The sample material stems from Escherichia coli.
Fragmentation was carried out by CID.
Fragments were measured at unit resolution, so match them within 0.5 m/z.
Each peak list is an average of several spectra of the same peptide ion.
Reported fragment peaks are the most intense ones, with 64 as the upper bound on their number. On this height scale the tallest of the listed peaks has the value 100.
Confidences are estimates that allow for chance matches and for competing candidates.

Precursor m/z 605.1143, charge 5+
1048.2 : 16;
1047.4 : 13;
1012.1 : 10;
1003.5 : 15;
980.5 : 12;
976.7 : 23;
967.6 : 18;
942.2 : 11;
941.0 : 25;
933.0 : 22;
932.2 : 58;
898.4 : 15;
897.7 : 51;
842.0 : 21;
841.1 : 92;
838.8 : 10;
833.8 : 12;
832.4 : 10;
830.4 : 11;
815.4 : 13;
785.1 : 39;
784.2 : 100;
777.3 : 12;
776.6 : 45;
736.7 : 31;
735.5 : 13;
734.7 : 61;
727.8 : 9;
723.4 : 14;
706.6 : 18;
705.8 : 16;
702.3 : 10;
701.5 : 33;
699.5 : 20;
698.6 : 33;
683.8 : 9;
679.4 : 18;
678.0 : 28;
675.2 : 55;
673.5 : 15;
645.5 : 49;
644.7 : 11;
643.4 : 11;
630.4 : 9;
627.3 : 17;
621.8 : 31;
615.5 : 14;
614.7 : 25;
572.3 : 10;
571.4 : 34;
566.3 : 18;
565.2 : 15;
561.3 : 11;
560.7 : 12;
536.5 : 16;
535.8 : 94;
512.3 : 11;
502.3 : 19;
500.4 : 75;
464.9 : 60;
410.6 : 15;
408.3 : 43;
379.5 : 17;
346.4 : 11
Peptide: NSLDSVSDRDHVLELLSAAAIGM(+15.99)VHLSR
Conf.: very high, 99%
PTMs: oxidation on M23 | Theoretical neutral mass: 3020.5349 Da | Matched intensity: 37% | Bond coverage: 8 of 27 | Protein: Argininosuccinate lyase (argH, P11447) | Taxon: Escherichia coli | Order not fixed by the main ion series: N1-L15, G22-V24, H25-R28
Peak assignments: 535.8 is y10 2+; 841.1 is b15 2+; 500.4 is y9 2+; 464.9 is y8 2+; 675.2 is b19 3+; 897.7 is b16 2+; 408.3 is y7 2+; 571.4 is y11 2+; 736.7 is b21 3+; 941.0 is b17 2+ or y26 3+; 976.7 is b18 2+; 815.4 is y7; 512.3 is y4; 1012.1 is b19 2+